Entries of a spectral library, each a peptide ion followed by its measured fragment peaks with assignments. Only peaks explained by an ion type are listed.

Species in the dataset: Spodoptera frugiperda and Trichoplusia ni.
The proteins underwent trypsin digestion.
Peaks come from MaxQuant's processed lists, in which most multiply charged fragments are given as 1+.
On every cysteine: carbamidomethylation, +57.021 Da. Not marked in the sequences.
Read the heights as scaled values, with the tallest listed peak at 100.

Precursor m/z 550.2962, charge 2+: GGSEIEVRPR
m/z 112.087 (7) Imm-R-17; m/z 115.050 (4) b2; m/z 127.050 (2) internal-GS-18;
m/z 145.061 (2) internal-GS; m/z 157.108 (3) y1-18; m/z 158.092 (3) y1-17;
m/z 174.087 (4) a3; m/z 175.119 (23) y1; m/z 184.072 (9) b3-18;
m/z 189.087 (5) internal-SE-28; m/z 199.071 (11) internal-SE-18; m/z 202.082 (15) b3;
m/z 215.139 (6) internal-EI-28; m/z 217.082 (10) internal-SE; m/z 243.134 (4) internal-EI;
m/z 254.162 (3) y2-18; m/z 255.145 (8) y2-17; m/z 272.172 (25) y2;
m/z 303.129 (5) a4; m/z 313.114 (24) b4-18; m/z 331.125 (13) b4;
m/z 411.246 (9) y3-17; m/z 416.215 (4) a5; m/z 426.197 (2) b5-18;
m/z 428.274 (3) y3; m/z 444.211 (2) b5; m/z 510.316 (16) y4-17;
m/z 521.785 (4) y9^2; m/z 527.342 (41) y4; m/z 656.383 (15) y5;
m/z 752.441 (18) y6-17; m/z 769.468 (27) y6; m/z 828.422 (5) b8;
m/z 880.500 (3) y7-18; m/z 881.486 (4) y7-17; m/z 898.509 (5) y7;
m/z 925.482 (2) b9; m/z 967.533 (2) y8-18; m/z 985.544 (9) y8;
m/z 1099.587 (100) p
How sure: 0.99

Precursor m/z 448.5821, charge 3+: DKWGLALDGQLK
m/z 129.102 (17) y1-18; m/z 130.085 (4) y1-17; m/z 147.113 (13) y1;
m/z 159.091 (4) Imm-W; m/z 226.118 (3) b2-18; m/z 260.197 (17) y2;
m/z 301.116 (27) internal-DGQ; m/z 357.190 (5) internal-WGL; m/z 414.197 (7) internal-LDGQ;
m/z 445.279 (40) y4; m/z 487.230 (5) b4; m/z 560.305 (100) y5;
m/z 572.321 (6) a5; m/z 600.314 (23) b5; m/z 654.326 (5) b6-17;
m/z 671.354 (42) b6; m/z 673.387 (44) y6; m/z 744.430 (12) y7
How sure: 0.99

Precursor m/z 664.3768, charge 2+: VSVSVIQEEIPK
m/z 129.103 (5) y1-18; m/z 130.086 (2) y1-17; m/z 147.113 (7) y1;
m/z 159.113 (30) a2; m/z 169.097 (7) b2-18; m/z 187.108 (43) b2;
m/z 211.144 (1) internal-IP; m/z 213.160 (2) internal-VI; m/z 226.155 (7) y2-18;
m/z 242.150 (9) internal-IQ; m/z 244.166 (60) y2; m/z 256.129 (9) internal-SVS-18;
m/z 258.109 (4) internal-QE; m/z 268.166 (39) b3-18; m/z 274.140 (8) internal-SVS;
m/z 282.181 (3) internal-SVI-18; m/z 286.176 (6) b3; m/z 300.194 (4) internal-SVI;
m/z 355.198 (39) b4-18; m/z 357.251 (9) y3; m/z 369.141 (2) internal-QEE-18;
m/z 371.194 (5) internal-IQE; m/z 372.176 (3) internal-EEI; m/z 373.209 (14) b4;
m/z 387.152 (13) internal-QEE; m/z 454.270 (10) b5-18; m/z 468.279 (6) y4-18;
m/z 470.262 (1) internal-VIQE; m/z 486.293 (9) y4; m/z 500.236 (32) internal-IQEE;
m/z 597.323 (1) y5-18; m/z 615.336 (15) y5; m/z 725.378 (6) y6-18;
m/z 726.371 (10) y6-17; m/z 743.393 (39) y6; m/z 856.479 (86) y7;
m/z 953.502 (1) b9-18; m/z 955.548 (32) y8; m/z 971.514 (1) b9;
m/z 1024.570 (2) y9-18; m/z 1025.546 (2) y9-17; m/z 1042.578 (100) y9;
m/z 1141.646 (23) y10; m/z 1228.680 (14) y11
How sure: 0.99

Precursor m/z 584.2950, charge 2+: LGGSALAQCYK
m/z 129.102 (9) y1-18; m/z 130.086 (12) y1-17; m/z 147.112 (13) y1;
m/z 159.077 (9) internal-SA; m/z 171.113 (14) b2; m/z 273.121 (12) internal-GGSA;
m/z 470.206 (13) y3; m/z 581.241 (13) y4-17; m/z 669.302 (52) y5;
m/z 782.389 (46) y6; m/z 853.422 (15) y7; m/z 997.476 (32) y9;
m/z 1054.498 (100) y10
How sure: 0.99